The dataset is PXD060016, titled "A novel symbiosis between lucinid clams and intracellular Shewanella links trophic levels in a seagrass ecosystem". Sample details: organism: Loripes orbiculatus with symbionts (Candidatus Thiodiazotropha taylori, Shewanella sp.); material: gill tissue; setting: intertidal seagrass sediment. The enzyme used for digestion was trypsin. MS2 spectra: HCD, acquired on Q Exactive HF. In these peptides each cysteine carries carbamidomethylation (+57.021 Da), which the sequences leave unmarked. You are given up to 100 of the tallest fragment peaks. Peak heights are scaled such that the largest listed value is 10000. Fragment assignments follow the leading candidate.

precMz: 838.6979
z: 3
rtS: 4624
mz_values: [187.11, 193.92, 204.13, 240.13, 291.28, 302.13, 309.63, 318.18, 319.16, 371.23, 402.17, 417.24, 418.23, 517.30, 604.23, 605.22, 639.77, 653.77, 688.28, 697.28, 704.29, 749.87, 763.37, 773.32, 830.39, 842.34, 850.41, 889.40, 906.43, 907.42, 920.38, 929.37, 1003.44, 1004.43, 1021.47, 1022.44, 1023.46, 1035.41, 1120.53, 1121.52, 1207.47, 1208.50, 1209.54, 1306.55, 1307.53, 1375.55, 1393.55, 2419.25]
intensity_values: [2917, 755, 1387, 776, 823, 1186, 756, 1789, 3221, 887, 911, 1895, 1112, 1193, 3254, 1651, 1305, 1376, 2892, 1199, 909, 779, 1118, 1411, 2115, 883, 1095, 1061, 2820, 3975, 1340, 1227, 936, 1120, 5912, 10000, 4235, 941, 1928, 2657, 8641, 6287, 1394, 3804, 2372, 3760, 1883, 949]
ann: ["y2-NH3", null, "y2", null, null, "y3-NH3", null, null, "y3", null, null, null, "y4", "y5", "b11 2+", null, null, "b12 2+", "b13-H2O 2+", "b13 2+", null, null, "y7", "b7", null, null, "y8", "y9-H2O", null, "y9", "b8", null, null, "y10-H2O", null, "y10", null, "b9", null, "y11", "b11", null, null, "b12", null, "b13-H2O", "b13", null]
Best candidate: YDSVHGNFDGDVSVDGSDMVVN[Deamidated]GK
Match probability: 98%
Cleavages seen: 14 of 23
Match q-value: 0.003
Source protein: Glyceraldehyde-3-phosphate dehydrogenase (gap, A0A9E4N6D2)
Protein positions: 48-71
Precursor neutral mass: 2513.072 Da